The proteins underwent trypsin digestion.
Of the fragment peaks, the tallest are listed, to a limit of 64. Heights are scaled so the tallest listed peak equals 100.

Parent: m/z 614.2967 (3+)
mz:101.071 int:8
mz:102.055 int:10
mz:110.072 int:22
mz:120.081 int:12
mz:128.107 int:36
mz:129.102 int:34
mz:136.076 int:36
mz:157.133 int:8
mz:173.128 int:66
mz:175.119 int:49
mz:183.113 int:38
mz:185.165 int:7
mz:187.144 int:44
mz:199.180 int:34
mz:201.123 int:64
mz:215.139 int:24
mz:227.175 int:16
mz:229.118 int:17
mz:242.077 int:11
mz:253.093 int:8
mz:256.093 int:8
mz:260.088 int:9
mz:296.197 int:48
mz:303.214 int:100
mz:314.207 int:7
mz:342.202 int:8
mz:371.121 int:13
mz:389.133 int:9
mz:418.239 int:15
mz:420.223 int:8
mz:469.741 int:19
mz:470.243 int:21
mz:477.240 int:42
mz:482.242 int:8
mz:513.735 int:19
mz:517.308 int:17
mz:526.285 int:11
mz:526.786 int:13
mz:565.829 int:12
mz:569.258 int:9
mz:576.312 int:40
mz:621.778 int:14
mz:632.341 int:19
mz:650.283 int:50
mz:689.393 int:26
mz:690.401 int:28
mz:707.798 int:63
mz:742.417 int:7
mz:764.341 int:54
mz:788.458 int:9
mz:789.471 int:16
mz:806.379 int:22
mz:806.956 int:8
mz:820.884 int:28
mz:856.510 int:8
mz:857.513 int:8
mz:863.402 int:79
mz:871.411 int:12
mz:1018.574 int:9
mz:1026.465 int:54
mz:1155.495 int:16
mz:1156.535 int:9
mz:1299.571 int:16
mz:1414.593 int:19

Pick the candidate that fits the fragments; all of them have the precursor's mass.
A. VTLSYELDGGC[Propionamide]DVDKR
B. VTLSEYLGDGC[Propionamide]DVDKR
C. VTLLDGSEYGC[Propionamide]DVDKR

Answer: C, VTLLDGSEYGC[Propionamide]DVDKR.

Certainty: 90%
Assignments: 303.214 (y2), 863.402 (y7), 173.128 (a2), 201.123 (b2), 707.798 (y12 2+), 1026.465 (y8), 764.341 (y13 2+), 650.283 (y11 2+), 175.119 (y1), 296.197 (b3-H2O), 187.144 (internal TL-CO), 183.113 (b2-H2O), 136.076 (Imm-Y), 199.180 (internal LL-CO), 820.884 (y14 2+), 215.139 (internal TL), 806.379 (y6), 513.735 (y8 2+), 1414.593 (y12), 632.341 (y5), 517.308 (y4), 229.118 (internal LD), 1155.495 (y9), 227.175 (internal LL), 1299.571 (y11), 418.239 (y3), 621.778 (y10 2+), 871.411 (y15 2+), 242.077 (internal DGS-H2O), 102.055 (Imm-E), 260.088 (internal DGS), 569.258 (y9-H2O 2+), 389.133 (internal DGSE), 342.202 (internal LLD), 314.207 (b3)